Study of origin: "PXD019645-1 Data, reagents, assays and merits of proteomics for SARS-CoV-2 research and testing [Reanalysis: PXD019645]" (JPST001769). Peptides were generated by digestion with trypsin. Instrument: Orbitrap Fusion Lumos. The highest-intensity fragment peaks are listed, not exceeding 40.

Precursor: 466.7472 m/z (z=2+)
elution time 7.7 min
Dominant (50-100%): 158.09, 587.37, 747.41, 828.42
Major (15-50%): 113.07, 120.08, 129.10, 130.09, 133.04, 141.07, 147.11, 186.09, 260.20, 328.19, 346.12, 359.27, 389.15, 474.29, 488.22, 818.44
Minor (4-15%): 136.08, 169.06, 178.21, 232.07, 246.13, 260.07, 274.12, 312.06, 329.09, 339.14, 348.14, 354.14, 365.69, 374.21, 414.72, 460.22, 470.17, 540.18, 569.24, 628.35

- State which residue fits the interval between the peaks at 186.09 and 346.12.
  The interval measures 160.03 and matches cysteine (C) with carbamidomethylation, residue mass 160.03.

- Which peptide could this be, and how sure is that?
  NAC[Carbamidomethyl]IDVLK (secure)

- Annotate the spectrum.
  129.10: y(1)-H2O
130.09: y(1)-NH3
133.04: immonium C(cam)
147.11: y(1)
158.09: a(2)
169.06: b(2)-NH3
186.09: b(2)
232.07: internal AC[Carbamidomethyl]
246.13: internal C[Carbamidomethyl]I-CO
260.20: y(2)
274.12: internal C[Carbamidomethyl]I
328.19: internal IDV
329.09: b(3)-NH3
346.12: b(3)
359.27: y(3)
365.69: y(6)-NH3 2+
374.21: y(6) 2+
389.15: internal C[Carbamidomethyl]ID
474.29: y(4)
488.22: internal C[Carbamidomethyl]IDV
587.37: y(5)
747.41: y(6)
818.44: y(7)

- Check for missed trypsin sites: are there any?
  No site was missed.